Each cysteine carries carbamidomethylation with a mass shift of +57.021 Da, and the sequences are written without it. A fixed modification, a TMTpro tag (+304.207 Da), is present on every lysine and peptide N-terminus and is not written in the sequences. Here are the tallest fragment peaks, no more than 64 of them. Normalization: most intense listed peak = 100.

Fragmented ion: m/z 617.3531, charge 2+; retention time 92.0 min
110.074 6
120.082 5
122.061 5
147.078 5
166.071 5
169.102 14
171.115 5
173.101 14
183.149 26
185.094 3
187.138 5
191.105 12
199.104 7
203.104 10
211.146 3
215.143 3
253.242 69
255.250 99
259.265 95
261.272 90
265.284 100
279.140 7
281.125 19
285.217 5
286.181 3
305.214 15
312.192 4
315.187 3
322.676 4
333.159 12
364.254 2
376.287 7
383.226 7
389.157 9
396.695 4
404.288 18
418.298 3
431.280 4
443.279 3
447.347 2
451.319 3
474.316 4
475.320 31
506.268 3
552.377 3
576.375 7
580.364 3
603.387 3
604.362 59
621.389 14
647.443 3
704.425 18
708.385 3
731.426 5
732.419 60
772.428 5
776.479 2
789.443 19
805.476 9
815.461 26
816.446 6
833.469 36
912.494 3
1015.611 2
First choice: VAEQTPLTA
Estimated confidence: 99%
Elemental formula: C48[13C]7H93N11[15N]2O18
Theoretical neutral mass: 1232.6937 Da
Mass error: -1.7 ppm
Explained intensity: 31%
Bond coverage: 6 of 8
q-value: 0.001
Order not fixed by the main ion series: P6-L7, T8-A9
Peak labels: {"191.105": "y2", "286.181": "y3-H2O", "305.214": "cleaved tag", "312.192": "internal TPL", "376.287": "a1", "383.226": "y4-H2O", "404.288": "b1", "475.320": "b2", "576.375": "a3", "604.362": "b3", "704.425": "a4", "732.419": "b4", "805.476": "a5", "815.461": "b5-H2O", "816.446": "b5-NH3", "833.469": "b5"}

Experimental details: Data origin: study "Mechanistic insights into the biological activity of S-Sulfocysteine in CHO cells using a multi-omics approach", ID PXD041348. The sample under study is from Cricetulus griseus. Conditions of this sample: run type: fraction series; strain: CHO-K1 GS; material: cells; extract: tryptic peptides, high pH reversed-phase fraction; fraction: fraction 1. The proteins underwent trypsin digestion. Instrument = timsTOF Pro.